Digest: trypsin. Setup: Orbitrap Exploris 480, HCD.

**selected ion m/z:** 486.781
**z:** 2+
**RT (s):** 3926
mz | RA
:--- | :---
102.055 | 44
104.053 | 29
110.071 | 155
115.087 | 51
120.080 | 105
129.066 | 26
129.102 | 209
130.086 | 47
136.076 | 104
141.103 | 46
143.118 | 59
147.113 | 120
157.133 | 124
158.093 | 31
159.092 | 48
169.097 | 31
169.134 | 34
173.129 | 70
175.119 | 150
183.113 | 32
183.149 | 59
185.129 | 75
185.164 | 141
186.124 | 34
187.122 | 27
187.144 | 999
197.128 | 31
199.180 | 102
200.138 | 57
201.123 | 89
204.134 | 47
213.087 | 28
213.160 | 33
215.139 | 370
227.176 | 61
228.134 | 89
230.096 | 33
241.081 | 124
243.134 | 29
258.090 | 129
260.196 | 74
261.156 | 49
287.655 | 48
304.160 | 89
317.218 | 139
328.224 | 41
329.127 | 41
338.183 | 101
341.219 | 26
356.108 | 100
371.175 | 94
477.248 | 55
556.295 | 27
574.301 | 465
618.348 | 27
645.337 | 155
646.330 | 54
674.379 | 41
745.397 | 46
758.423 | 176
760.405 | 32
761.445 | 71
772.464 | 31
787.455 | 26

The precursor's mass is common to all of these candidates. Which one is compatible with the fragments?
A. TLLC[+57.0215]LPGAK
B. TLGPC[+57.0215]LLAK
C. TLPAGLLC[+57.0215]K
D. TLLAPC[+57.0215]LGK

D: TLLAPC[+57.0215]LGK. Compare the matched b and y ions: 5 for A, 3 for B, 3 for C and 10 for D.

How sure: 99%
Assigned peaks:
129.102,y1-H2O+
130.086,y1-NH3+
141.103,internal-AP-CO
147.113,y1+
157.133,internal-LA-CO
169.097,internal-AP
185.129,internal-LA
186.124,y2-H2O+
187.144,a2+
197.128,b2-H2O+
199.180,internal-LL-CO
204.134,y2+
215.139,b2+
227.176,internal-LL
230.096,internal-PC[+57.0215]-CO
258.090,internal-PC[+57.0215]
287.655,y5++
317.218,y3+
328.224,b3+
329.127,internal-APC[+57.0215]
371.175,internal-PC[+57.0215]L
477.248,y4+
574.301,y5+
645.337,y6+
758.423,y7+